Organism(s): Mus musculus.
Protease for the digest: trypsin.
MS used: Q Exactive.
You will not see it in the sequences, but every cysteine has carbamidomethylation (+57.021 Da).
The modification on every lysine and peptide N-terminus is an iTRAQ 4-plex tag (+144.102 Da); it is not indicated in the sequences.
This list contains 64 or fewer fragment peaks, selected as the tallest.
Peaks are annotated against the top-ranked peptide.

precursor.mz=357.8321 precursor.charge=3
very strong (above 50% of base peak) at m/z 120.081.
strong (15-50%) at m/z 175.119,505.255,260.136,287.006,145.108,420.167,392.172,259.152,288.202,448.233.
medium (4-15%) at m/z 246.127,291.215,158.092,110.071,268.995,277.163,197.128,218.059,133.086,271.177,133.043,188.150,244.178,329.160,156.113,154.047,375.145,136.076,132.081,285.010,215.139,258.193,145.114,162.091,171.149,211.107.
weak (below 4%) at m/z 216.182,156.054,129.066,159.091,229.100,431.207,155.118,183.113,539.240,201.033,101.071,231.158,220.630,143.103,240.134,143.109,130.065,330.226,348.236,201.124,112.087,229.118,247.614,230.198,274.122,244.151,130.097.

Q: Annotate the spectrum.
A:
175.12 → y1+
288.20 → y2+
448.23 → y3+
505.26 → y4+
260.14 → b1+
420.17 → b2+
158.09 → y1-NH3+
271.18 → y2-NH3+
431.21 → y3-NH3+
392.17 → a2+
539.24 → a3+
218.06 → int. GC
246.13 → int. CL-CO
274.12 → int. CL
112.09 → immonium R-NH3
120.08 → immonium F
133.04 → immonium C(cam)
145.11 → cleaved tag

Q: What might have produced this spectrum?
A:
1) DCFGCLR (99%)

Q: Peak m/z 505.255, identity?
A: The signal at m/z 505.255 corresponds to y4+, namely the last 4 residues (GCLR), charge 1+.